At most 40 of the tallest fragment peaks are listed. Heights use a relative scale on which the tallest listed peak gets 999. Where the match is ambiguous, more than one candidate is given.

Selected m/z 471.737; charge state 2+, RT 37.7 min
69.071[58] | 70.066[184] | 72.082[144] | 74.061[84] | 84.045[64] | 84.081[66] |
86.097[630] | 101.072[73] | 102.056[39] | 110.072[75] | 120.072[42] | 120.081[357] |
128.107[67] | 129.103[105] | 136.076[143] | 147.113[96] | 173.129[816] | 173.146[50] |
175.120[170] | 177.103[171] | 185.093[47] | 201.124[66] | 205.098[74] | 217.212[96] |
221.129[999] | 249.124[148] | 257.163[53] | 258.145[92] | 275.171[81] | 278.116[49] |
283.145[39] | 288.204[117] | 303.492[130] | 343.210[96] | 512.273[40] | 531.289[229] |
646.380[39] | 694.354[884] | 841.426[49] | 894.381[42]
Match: TFNEYIR
Match confidence: 0.90
Mods: none; Chemical formula: C43H63N11O13; Backbone bonds with an ion: 4 of 6; Order taken from the database: N3-Y5
Fragment annotation: {"y1": 175.120, "y2": 288.204, "y5": 694.354, "y6": 841.426, "b2": 249.124, "a1": 74.061, "a2": 221.129, "immonium E-H2O": 84.045, "immonium L/I": 86.097, "immonium E": 102.056, "immonium F": 120.081, "immonium Y": 136.076}

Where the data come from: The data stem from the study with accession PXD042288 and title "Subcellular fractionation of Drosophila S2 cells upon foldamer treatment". Sampled organism(s): Drosophila melanogaster. Cells were separated with a subcellular protein fractionation kit with an adapted MNase step, then digested by iST with SP3. Peptides were run on nanoLC C18 with a 50-min gradient and DDA on a Q Exactive HF or Orbitrap Exploris 480. Sample conditions: material: cultured cells; medium: Schneider's Drosophila medium; time: 48 h. The digesting enzyme was trypsin. The instrument was Q Exactive HF, and the fragmentation method was HCD.